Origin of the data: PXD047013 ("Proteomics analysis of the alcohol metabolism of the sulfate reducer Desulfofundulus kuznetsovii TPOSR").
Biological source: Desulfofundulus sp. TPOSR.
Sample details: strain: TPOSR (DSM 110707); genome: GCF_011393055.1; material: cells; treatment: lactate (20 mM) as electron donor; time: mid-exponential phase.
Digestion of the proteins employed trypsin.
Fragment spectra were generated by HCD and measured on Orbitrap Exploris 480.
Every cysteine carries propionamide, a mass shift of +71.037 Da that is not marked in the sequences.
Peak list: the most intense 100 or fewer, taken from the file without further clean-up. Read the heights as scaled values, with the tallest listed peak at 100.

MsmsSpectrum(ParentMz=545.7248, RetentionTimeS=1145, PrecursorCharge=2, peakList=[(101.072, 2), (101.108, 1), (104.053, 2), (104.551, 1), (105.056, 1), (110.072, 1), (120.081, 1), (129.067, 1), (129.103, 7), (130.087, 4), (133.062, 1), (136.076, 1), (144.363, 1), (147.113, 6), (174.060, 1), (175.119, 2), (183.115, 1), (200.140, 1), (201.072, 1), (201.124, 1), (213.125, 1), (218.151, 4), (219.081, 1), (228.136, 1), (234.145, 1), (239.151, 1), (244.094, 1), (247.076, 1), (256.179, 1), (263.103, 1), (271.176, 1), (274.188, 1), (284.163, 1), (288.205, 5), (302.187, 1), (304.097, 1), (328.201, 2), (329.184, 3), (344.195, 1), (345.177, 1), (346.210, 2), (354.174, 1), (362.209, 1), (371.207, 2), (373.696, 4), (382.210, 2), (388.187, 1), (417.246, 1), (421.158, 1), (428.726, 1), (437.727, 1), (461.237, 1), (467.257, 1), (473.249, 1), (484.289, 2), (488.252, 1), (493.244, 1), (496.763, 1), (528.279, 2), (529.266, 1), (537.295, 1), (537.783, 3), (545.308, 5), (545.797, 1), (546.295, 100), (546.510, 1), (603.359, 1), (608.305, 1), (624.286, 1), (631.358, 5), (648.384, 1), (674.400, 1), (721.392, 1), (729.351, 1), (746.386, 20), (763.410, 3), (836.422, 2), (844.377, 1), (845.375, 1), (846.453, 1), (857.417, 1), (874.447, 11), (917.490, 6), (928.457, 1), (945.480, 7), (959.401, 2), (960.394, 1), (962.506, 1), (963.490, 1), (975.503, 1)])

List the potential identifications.
MDGYMMQSK
Confidence: 99%

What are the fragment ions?
mz,ion
101.072,imm Q
101.108,imm K
104.053,imm M
105.056,imm M isotope
129.103,y1-H2O
130.087,y1-NH3
136.076,imm Y
147.113,y1
219.081,a2
234.145,y2
247.076,b2
304.097,b3
344.195,y3-H2O
345.177,y3-NH3
362.209,y3
493.244,y4
624.286,y5
844.377,y7
845.375,y7 isotope
959.401,y8
Probable second peptide in the scan: VRDLFDQAK, 2+, precursor 546.30. Ions: y2 218.151, b2 256.179, y3 346.210, b3 371.207, y4 461.237, b4 484.289, y5 608.305, b5 631.358, y6 721.392, b6 746.386, y7 836.422, b7 874.447, b8 945.480